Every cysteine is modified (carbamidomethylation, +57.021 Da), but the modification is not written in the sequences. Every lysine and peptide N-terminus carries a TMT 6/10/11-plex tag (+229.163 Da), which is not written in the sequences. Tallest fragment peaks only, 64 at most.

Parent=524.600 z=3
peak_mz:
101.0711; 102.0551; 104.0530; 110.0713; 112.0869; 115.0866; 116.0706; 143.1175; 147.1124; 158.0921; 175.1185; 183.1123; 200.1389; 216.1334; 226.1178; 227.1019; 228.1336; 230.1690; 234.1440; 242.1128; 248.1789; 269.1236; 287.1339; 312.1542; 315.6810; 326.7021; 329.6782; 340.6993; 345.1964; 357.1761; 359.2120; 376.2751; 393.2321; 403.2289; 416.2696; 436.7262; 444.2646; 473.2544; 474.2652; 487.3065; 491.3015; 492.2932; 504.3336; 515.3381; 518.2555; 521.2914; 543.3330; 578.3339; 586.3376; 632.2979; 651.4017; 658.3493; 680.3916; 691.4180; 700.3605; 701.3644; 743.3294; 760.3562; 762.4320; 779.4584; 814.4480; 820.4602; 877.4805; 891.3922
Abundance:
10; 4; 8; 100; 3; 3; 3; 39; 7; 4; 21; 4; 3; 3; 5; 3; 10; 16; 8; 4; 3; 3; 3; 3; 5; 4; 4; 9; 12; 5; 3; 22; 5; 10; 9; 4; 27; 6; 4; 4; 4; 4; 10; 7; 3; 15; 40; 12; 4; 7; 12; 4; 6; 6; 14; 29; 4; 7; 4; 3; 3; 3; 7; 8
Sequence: DVVHMQNDVER via the M+1 peak
Posterior probability: 90%
Also possible: YQHVDPEEAVR (confidence 5%)
More than one peptide fits the precursor and some of the fragments.
PTMs: only the fixed ones
Elemental formula: C62[13C]4H108N19[15N]O22S
Theoretical neutral mass: 1569.7772 Da
Matched intensity: 52%
Backbone bonds with an ion: 9 of 10
Order not fixed by the main ion series: V9-E10
Marked peaks under the best match:
- imm Q, 101.0711
- imm E, 102.0551
- imm M, 104.0530
- imm H, 110.0713
- imm R-NH3, 112.0869
- y1-NH3, 158.0921
- y1, 175.1185
- intact tag, 230.1690
- y2-NH3, 287.1339
- b4++, 340.6993
- b1, 345.1964
- y3, 403.2289
- a2, 416.2696
- b2, 444.2646
- a3, 515.3381
- y4, 518.2555
- b3, 543.3330
- y5, 632.2979
- b4, 680.3916
- y6-NH3, 743.3294
- y6, 760.3562
- y7, 891.3922

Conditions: Sample from Homo sapiens. Cells lysed in RapiGest/HEPES, reduced (DTT), alkylated (iodoacetamide), two-step trypsin digestion, iST desalting, TMT-10plex labelling, high-pH reversed-phase fractionation; nanoLC C18 on Q Exactive Plus, DDA top-10. The sample: strain: A549; material: cells; time: 3 days after transfection; medium: DMEM with 10% fetal calf serum; mixed conditions: siControl and siKMT9alpha knock-down, 4 replicates each. The enzyme used for digestion was trypsin. The experiment used HCD for fragmentation.